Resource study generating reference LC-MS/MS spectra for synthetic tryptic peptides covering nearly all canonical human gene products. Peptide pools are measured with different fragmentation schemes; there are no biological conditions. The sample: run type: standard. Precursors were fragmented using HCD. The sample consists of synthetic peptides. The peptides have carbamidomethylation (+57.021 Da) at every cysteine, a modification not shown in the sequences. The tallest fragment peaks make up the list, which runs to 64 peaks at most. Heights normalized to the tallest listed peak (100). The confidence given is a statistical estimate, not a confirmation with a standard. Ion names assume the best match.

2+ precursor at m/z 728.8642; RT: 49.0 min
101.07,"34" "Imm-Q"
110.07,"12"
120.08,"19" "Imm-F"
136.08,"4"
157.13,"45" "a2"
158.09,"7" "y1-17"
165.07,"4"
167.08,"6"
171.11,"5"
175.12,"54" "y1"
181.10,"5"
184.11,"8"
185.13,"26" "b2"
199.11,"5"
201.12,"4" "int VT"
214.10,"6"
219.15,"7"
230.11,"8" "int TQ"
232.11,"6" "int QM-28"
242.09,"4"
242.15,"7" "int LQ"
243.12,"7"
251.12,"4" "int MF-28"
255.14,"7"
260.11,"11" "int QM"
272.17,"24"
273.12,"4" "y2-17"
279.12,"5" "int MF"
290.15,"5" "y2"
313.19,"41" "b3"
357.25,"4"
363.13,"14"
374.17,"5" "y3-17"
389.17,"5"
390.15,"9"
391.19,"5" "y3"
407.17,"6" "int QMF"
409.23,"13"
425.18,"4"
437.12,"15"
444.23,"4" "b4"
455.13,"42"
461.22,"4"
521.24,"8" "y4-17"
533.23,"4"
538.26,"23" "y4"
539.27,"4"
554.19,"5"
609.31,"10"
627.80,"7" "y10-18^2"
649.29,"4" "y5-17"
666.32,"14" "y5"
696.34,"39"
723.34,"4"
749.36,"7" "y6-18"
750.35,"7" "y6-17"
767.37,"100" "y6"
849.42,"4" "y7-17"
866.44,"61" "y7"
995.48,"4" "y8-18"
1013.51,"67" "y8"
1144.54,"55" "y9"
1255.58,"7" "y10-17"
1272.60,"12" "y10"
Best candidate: ALQMFVTQFTDR, 0.99
PTMs: none | Formula: C65H101N17O19S | Observed mass: 1455.714 Da